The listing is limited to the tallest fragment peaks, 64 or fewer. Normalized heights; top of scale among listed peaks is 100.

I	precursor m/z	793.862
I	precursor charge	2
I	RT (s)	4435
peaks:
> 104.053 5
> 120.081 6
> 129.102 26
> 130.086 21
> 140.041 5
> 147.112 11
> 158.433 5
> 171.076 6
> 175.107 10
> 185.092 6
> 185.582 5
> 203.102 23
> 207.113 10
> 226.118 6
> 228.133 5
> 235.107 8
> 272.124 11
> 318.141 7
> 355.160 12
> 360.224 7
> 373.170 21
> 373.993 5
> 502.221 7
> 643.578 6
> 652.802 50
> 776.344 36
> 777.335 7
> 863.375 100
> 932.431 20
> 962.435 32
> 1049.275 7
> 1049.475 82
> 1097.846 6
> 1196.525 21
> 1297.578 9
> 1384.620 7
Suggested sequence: TTSTFSVSGDEDNVK
How sure: very strong
Modified residues: none
Molecular formula: C65H103N17O29
Calculated monoisotopic mass: 1585.7108 Da
Share of listed intensity explained: 73%
Backbone bonds with an ion: 9 of 14
Measured neutral mass: 1585.709 Da
Peaks accounted for: y1 = 147.112 | y3 = 360.224 | y7 = 776.344 | y8 = 863.375 | y9 = 962.435 | y10 = 1049.475 | y11 = 1196.525 | y12 = 1297.578 | y13 = 1384.620 | b2 = 203.102 | y1-H2O = 129.102 | y1-NH3 = 130.086 | b2-H2O = 185.092 | b3-H2O = 272.124 | b4-H2O = 373.170 | a2 = 175.107 | FS-CO internal = 207.113 | FS internal = 235.107 | Imm-F = 120.081

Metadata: The sample analysed here came from Homo sapiens. The sample: material: colorectal tissue, microdissected cells (FFPE); clinical group: adenoma. Digestion: trypsin. Tandem mass spectra were obtained by HCD.